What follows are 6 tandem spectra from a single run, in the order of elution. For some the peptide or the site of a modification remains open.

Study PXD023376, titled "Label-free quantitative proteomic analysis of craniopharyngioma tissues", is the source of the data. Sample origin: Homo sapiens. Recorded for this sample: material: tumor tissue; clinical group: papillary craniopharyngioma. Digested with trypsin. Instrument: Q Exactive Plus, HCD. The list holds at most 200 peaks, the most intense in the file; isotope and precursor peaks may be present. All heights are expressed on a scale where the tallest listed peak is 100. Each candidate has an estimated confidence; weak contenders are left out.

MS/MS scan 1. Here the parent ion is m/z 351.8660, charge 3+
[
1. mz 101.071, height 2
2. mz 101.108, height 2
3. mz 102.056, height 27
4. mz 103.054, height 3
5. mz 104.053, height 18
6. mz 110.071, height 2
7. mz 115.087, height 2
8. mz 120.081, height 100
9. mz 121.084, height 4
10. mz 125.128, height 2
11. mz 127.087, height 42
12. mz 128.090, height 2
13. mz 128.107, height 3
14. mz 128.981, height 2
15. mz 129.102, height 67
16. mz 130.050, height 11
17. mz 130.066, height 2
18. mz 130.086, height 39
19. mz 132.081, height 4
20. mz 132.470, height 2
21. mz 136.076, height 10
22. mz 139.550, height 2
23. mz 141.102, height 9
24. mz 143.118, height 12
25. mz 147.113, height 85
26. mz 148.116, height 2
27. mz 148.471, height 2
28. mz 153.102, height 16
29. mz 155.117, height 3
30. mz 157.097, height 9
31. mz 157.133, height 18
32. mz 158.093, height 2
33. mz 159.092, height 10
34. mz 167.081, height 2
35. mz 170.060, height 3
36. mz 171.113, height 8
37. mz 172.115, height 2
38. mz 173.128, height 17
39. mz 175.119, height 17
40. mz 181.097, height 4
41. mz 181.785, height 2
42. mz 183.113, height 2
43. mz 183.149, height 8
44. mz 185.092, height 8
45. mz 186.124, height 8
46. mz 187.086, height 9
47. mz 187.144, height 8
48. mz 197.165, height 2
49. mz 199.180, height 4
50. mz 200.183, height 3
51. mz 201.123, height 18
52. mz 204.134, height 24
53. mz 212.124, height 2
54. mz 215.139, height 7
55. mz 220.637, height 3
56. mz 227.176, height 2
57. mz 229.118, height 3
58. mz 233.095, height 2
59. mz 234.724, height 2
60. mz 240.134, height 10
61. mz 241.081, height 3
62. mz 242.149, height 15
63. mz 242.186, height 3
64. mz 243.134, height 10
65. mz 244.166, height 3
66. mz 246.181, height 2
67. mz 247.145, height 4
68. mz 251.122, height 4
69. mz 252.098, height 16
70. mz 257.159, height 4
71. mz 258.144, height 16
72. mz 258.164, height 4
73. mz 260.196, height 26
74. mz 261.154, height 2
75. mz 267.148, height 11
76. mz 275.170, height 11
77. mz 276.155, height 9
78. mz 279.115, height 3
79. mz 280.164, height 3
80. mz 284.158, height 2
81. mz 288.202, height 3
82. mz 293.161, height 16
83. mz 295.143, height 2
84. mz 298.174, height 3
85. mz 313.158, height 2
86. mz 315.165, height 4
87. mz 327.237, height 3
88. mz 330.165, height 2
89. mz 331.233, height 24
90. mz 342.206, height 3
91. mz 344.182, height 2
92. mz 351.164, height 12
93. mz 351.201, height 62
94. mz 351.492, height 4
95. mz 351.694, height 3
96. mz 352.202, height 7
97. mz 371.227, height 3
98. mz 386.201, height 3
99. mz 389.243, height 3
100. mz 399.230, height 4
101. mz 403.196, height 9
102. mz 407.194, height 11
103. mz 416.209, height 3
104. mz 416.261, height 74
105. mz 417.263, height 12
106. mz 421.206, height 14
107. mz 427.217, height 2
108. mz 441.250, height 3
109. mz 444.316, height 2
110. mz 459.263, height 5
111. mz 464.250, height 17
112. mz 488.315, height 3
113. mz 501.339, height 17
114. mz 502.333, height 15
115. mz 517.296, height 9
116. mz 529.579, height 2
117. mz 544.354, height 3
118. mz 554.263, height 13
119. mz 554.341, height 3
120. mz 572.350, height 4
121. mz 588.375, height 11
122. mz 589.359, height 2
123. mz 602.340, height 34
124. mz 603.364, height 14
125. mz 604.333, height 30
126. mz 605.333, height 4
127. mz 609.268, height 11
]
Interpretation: KEYMGLAIK via the M+1 peak (confidence 0.99)
Modifications: none
Peak identities: {"147.113": "y1", "260.196": "y2", "331.233": "y3", "444.316": "y4", "501.339": "y5", "258.144": "b2", "421.206": "b3", "609.268": "b5", "129.102": "y1-18", "130.086": "y1-17", "242.186": "y2-18", "240.134": "b2-18", "403.196": "b3-18", "101.108": "a1", "242.149": "int GLA", "102.056": "imm E", "104.053": "imm M", "136.076": "imm Y", "148.116": "y1 13C"}

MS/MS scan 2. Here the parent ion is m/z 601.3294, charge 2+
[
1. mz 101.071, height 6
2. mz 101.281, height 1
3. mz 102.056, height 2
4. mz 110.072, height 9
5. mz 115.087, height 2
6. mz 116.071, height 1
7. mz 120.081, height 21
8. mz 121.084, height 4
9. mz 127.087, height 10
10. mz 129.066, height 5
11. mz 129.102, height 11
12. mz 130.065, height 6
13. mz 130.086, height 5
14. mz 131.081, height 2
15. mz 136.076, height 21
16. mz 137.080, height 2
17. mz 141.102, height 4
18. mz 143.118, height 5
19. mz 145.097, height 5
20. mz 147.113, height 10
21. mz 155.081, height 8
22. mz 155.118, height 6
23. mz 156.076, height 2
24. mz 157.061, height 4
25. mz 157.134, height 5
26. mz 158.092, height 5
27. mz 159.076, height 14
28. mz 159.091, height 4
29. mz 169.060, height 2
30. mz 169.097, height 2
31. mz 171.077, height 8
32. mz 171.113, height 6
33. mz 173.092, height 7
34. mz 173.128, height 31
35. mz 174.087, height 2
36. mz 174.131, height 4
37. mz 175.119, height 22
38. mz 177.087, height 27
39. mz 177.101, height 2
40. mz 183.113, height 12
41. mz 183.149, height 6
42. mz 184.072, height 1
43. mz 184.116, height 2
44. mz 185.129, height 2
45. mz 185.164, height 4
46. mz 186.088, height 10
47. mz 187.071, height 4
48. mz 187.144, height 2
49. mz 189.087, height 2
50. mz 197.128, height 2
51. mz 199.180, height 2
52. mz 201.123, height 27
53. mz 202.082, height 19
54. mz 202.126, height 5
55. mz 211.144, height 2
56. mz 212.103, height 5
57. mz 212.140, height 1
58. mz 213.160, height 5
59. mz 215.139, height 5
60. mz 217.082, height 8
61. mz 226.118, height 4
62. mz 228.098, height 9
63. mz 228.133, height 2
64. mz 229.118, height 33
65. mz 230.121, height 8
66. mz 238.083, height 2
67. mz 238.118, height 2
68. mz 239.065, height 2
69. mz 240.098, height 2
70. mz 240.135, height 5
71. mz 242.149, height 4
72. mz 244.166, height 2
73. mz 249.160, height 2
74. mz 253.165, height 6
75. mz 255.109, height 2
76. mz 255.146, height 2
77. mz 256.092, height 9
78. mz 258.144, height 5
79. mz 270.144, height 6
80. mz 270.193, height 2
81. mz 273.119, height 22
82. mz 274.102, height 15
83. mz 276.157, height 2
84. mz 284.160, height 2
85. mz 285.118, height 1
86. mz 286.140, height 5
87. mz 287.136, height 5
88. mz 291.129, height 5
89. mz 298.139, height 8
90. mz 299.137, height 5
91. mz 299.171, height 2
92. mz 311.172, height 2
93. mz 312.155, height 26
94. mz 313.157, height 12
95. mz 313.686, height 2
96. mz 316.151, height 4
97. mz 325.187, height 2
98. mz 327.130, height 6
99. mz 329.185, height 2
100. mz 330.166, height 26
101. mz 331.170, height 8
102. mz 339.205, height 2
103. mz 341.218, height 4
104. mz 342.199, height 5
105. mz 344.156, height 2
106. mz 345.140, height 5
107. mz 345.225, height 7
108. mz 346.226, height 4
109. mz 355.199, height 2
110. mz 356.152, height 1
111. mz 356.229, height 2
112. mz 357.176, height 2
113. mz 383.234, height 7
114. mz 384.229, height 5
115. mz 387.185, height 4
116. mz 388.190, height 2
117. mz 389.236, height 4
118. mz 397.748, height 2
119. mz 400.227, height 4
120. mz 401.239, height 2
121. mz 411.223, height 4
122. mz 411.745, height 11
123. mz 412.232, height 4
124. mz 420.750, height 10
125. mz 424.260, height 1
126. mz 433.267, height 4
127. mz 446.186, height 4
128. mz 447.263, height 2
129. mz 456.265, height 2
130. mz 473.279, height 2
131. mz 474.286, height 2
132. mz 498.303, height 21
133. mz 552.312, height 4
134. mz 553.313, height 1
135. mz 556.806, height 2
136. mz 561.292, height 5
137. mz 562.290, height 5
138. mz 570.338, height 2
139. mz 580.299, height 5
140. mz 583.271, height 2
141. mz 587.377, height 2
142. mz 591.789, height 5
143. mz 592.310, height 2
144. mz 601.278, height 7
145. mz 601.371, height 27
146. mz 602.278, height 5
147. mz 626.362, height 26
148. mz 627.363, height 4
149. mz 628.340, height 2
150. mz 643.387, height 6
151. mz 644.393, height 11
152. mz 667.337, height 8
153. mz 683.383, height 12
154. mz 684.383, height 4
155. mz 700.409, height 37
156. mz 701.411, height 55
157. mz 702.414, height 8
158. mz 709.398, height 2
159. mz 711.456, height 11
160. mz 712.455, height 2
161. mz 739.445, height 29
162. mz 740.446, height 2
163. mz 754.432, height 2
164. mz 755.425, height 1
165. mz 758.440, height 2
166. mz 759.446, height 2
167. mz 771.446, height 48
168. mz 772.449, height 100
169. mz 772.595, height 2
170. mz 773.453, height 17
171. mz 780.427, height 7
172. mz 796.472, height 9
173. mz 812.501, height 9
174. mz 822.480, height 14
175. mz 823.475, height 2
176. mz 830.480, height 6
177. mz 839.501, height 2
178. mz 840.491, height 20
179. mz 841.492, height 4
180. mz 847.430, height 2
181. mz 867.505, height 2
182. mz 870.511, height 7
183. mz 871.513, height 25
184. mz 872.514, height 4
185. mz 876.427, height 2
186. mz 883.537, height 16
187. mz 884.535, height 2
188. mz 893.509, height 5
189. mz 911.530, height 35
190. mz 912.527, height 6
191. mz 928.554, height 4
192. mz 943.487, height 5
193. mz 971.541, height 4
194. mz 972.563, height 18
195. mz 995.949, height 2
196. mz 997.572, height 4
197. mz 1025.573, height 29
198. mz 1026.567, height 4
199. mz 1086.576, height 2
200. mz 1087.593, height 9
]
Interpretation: LRLDQLTANSA (confidence 0.99)
Modifications: none
Peak identities: {"177.087": "y2", "291.129": "y3", "270.193": "b2", "498.303": "b4", "626.362": "b5", "313.686": "b5(2+)", "739.445": "b6", "840.491": "b7", "420.750": "b7(2+)", "911.530": "b8", "456.265": "b8(2+)", "1025.573": "b9", "556.806": "b10(2+)", "159.076": "y2-18", "273.119": "y3-18", "274.102": "y3-17", "344.156": "y4-18", "345.140": "y4-17", "446.186": "y5-17", "253.165": "b2-17", "822.480": "b7-18", "411.745": "b7-18(2+)", "412.232": "b7-17(2+)", "447.263": "b8-18(2+)", "812.501": "a7", "883.537": "a8", "997.572": "a9", "287.136": "int TAN", "357.176": "int LDQ", "101.071": "imm Q", "627.363": "b5 13C", "740.446": "b6 13C", "841.492": "b7 13C", "884.535": "a8 13C", "912.527": "b8 13C"}

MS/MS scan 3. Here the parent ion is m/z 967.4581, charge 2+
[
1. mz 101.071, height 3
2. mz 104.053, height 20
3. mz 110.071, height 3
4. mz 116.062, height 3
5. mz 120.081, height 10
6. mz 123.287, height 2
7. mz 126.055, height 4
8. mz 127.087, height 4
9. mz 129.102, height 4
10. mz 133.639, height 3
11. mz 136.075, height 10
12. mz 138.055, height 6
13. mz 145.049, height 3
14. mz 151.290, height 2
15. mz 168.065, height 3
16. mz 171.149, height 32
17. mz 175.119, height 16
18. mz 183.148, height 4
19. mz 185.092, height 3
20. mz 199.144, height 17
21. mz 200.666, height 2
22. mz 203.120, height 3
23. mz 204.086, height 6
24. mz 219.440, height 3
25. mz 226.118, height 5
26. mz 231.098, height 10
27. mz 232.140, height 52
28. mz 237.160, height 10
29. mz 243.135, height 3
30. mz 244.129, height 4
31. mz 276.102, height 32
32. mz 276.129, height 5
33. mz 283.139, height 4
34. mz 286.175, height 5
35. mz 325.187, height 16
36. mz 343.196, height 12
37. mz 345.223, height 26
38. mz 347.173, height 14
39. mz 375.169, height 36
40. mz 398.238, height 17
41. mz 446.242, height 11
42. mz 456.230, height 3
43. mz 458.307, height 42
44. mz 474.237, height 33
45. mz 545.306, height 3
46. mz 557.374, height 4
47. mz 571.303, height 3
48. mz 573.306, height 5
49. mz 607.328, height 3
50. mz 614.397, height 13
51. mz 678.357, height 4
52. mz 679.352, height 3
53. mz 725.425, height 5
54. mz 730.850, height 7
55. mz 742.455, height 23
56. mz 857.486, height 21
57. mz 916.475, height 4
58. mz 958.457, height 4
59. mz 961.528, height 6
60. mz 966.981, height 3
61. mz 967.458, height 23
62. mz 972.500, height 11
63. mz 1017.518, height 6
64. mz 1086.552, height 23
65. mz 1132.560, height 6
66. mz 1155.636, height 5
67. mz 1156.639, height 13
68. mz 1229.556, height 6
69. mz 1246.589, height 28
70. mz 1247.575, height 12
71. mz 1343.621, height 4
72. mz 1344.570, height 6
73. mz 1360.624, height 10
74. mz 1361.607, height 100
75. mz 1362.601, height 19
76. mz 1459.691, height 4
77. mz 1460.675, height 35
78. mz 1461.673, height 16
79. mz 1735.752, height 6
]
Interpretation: VVSGMVN(deam)C(cam)NDDQGVLLGR (confidence 0.99)
Modifications: deamidation on N7 and carbamidomethylation on C8
Peak identities: {"175.119": "y1", "232.140": "y2", "345.223": "y3", "458.307": "y4", "557.374": "y5", "614.397": "y6", "742.455": "y7", "857.486": "y8", "972.500": "y9", "1086.552": "y10", "1246.589": "y11", "1361.607": "y12", "1460.675": "y13", "199.144": "b2", "286.175": "b3", "343.196": "b4", "474.237": "b5", "573.306": "b6", "725.425": "y7-17", "1229.556": "y11-17", "1344.570": "y12-17", "325.187": "b4-18", "456.230": "b5-18", "171.149": "a2", "446.242": "a5", "545.306": "a6", "958.457": "precursor-18(2+)", "967.458": "precursor(2+)", "226.118": "int VSG-18", "244.129": "int VSG", "276.102": "int SGM", "375.169": "int VSGM", "398.238": "int QGVL", "101.071": "imm Q", "104.053": "imm M", "1362.601": "y12 13C", "1461.673": "y13 13C"}

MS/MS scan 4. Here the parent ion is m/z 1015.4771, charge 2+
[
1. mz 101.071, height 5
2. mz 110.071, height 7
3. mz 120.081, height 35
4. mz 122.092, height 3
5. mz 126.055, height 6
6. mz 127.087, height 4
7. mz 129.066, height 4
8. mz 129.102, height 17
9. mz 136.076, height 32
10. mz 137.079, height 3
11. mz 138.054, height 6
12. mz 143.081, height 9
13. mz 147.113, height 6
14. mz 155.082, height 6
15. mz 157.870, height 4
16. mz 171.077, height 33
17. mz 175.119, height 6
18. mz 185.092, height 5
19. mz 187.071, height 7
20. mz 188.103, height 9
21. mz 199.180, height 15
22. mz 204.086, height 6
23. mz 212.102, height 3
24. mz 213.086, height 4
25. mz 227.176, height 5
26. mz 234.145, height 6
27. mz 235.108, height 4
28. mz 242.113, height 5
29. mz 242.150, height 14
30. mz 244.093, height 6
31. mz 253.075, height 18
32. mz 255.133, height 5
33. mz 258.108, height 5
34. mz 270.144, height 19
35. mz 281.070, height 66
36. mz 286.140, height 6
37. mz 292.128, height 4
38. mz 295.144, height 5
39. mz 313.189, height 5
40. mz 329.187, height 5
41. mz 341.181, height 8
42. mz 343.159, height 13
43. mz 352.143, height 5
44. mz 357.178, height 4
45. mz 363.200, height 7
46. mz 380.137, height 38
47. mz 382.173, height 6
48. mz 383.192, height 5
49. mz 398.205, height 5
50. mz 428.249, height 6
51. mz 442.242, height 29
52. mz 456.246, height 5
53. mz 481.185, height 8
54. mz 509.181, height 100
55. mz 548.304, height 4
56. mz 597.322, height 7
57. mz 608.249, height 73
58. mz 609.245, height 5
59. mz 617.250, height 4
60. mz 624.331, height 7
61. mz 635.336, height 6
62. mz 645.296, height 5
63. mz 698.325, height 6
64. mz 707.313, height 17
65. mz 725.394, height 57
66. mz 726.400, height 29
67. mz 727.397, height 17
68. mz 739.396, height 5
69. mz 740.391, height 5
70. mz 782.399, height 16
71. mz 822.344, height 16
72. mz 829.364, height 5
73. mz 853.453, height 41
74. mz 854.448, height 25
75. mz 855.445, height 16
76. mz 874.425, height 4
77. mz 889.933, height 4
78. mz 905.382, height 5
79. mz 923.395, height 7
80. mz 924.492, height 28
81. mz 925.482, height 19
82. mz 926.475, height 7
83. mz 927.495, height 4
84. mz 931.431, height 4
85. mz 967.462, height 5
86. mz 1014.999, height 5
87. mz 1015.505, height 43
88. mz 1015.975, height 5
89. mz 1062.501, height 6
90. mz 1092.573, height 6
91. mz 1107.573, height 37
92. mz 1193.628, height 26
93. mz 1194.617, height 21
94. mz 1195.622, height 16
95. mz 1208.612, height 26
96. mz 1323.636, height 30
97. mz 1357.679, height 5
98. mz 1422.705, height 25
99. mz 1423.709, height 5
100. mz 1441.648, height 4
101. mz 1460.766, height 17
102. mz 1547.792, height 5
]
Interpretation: C(pyrocam)HVEVVDTPDIFSSQVSK (confidence 0.75)
Peak identities: {"147.113": "y1", "234.145": "y2", "548.304": "y5", "635.336": "y6", "782.399": "y7", "1107.573": "y10", "1208.612": "y11", "1323.636": "y12", "1422.705": "y13", "281.070": "b2", "380.137": "b3", "509.181": "b4", "608.249": "b5", "707.313": "b6", "822.344": "b7", "923.395": "b8", "698.325": "b12(2+)", "129.102": "y1-18", "905.382": "b8-18", "253.075": "a2", "352.143": "a3", "481.185": "a4", "185.092": "int PD-28", "213.086": "int PD", "235.108": "int FS", "101.071": "imm Q", "110.071": "imm H", "120.081": "imm F", "1423.709": "y13 13C"}

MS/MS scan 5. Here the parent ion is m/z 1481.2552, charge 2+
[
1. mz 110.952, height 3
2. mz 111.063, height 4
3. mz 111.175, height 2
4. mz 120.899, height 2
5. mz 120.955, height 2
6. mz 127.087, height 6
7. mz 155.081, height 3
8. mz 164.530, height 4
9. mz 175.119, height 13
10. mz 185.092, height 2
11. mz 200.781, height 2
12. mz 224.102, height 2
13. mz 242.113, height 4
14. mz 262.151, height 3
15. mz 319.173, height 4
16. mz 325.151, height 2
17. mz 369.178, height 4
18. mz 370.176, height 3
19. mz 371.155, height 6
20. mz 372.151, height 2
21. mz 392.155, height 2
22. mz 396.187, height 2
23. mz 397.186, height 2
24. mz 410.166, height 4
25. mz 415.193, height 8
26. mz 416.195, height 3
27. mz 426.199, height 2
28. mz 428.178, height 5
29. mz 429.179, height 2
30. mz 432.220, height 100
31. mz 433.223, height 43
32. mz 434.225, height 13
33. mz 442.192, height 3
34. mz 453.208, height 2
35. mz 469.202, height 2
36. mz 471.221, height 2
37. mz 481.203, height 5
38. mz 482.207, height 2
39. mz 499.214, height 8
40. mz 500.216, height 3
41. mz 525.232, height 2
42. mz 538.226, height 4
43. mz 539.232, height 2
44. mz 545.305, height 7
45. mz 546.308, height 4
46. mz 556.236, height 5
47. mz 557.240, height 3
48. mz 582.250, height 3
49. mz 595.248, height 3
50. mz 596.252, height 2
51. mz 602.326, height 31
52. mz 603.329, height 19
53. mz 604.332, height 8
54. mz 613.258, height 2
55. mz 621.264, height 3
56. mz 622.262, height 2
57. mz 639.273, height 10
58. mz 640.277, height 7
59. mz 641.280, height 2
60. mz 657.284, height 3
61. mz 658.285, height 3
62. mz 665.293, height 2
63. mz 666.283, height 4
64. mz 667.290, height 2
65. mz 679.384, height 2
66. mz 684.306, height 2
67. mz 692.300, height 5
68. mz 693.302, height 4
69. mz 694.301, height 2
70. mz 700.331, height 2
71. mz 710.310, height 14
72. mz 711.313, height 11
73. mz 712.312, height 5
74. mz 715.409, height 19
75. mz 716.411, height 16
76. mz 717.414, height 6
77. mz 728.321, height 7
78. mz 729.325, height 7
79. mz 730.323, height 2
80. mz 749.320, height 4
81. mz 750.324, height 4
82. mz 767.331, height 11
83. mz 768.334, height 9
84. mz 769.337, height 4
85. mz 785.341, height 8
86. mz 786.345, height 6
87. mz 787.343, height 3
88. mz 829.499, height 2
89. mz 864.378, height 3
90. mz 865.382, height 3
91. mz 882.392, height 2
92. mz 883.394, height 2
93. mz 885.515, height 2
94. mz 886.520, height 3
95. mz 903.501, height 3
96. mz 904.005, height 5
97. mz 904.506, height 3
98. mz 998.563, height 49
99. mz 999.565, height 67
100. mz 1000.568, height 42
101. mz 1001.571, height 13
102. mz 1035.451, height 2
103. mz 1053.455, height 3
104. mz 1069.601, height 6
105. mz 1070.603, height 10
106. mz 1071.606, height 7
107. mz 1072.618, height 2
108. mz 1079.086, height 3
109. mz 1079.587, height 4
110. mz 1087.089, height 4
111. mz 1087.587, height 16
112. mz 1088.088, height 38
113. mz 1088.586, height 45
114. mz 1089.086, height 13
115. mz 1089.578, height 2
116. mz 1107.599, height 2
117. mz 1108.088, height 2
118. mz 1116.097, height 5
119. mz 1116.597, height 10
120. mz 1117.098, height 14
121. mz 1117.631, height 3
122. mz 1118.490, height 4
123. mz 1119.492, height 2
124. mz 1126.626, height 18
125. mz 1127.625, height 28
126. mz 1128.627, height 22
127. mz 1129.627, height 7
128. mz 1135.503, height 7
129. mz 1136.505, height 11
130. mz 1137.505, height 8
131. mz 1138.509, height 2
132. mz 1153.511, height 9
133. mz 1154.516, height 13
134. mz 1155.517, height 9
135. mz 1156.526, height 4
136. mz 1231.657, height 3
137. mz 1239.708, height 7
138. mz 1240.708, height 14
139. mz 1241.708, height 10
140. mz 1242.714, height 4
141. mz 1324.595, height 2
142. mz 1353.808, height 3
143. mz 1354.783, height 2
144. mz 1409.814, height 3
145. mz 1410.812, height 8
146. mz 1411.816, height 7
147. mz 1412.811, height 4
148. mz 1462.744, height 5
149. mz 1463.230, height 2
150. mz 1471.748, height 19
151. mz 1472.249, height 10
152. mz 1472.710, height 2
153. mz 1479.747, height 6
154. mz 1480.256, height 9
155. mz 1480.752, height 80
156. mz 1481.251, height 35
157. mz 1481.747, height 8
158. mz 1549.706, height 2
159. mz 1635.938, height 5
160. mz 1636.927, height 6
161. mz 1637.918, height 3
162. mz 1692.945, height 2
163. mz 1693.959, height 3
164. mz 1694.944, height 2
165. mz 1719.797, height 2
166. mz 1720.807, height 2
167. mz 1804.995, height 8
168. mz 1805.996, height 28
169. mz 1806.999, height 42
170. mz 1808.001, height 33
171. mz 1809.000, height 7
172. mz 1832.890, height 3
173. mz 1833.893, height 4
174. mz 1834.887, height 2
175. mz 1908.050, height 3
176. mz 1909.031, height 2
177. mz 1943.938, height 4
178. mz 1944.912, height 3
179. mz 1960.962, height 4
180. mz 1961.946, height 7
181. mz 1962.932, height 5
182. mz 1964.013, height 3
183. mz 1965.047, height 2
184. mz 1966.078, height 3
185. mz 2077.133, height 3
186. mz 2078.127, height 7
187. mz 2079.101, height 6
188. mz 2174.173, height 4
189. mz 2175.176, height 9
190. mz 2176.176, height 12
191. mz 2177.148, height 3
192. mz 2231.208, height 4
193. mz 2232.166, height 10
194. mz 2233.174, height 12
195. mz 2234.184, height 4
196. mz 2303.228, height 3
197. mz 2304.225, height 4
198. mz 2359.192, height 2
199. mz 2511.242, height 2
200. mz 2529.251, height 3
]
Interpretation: QVC(cam)HSVETVYKDLC(cam)LQPEQSLRLR via the M+3 peak (confidence 0.50)
Peak identities: {"175.119": "y1", "998.563": "y8", "1126.626": "y9", "1239.708": "y10", "525.232": "b4", "1719.797": "b14", "1832.890": "b15", "1960.962": "b16", "1116.097": "y18-17(2+)", "1479.747": "precursor(2+)", "999.565": "y8 13C", "1000.568": "y8 13C2", "1001.571": "y8 13C3", "1116.597": "y18-17(2+) 13C", "1117.098": "y18-17(2+) 13C2", "1127.625": "y9 13C", "1128.627": "y9 13C2", "1129.627": "y9 13C3", "1240.708": "y10 13C", "1241.708": "y10 13C2", "1242.714": "y10 13C3", "1480.256": "precursor(2+) 13C", "1480.752": "precursor(2+) 13C2", "1481.251": "precursor(2+) 13C3", "1720.807": "b14 13C", "1833.893": "b15 13C", "1834.887": "b15 13C2"}

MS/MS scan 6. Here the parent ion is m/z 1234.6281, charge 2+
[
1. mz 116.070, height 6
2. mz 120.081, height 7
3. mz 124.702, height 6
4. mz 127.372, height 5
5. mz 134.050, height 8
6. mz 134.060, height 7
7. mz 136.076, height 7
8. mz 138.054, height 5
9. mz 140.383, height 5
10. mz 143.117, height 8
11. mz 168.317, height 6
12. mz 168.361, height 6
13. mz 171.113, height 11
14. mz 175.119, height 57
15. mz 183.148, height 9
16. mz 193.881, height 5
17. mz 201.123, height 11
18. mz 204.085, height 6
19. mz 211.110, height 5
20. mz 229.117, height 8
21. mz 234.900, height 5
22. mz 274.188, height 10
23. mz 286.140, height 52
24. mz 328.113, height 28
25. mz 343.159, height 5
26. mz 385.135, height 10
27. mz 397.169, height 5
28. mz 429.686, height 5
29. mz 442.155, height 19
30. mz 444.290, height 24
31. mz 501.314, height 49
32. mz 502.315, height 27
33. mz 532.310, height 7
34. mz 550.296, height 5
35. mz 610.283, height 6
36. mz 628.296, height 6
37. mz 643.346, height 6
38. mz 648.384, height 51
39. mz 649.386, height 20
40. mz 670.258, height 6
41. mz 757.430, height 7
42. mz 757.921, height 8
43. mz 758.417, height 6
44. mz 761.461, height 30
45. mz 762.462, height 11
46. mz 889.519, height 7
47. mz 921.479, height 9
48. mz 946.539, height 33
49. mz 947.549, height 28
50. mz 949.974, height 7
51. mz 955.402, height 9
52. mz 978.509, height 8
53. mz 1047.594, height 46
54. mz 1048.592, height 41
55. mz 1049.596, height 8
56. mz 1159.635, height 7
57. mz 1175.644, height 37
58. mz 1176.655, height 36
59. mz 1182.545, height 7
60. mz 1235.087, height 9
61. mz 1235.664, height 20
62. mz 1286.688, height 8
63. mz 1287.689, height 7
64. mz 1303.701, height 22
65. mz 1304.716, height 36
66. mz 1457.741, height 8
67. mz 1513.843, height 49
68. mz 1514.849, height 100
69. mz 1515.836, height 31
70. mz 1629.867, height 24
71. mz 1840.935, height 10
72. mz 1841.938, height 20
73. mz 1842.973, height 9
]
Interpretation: GLDLN(deam)GGPDDPLQQTGQLFGGLVR (confidence 0.90)
Modifications: deamidation on N5
Peak identities: {"175.119": "y1", "274.188": "y2", "444.290": "y4", "501.314": "y5", "648.384": "y6", "761.461": "y7", "889.519": "y8", "946.539": "y9", "1047.594": "y10", "1175.644": "y11", "1303.701": "y12", "1513.843": "y14", "757.430": "y14(2+)", "1840.935": "y17", "171.113": "b2", "286.140": "b3", "628.296": "b7", "955.402": "b10", "1286.688": "y12-17", "643.346": "y12-18(2+)", "610.283": "b7-18", "143.117": "a2", "201.123": "int LD-28", "229.117": "int LD", "328.113": "int PDD", "343.159": "int LN(deam)GG", "385.135": "int GPDD", "120.081": "imm F", "502.315": "y5 13C", "649.386": "y6 13C", "762.462": "y7 13C", "947.549": "y9 13C", "1048.592": "y10 13C", "1049.596": "y10 13C2", "1176.655": "y11 13C", "1287.689": "y12-17 13C", "1841.938": "y17 13C"}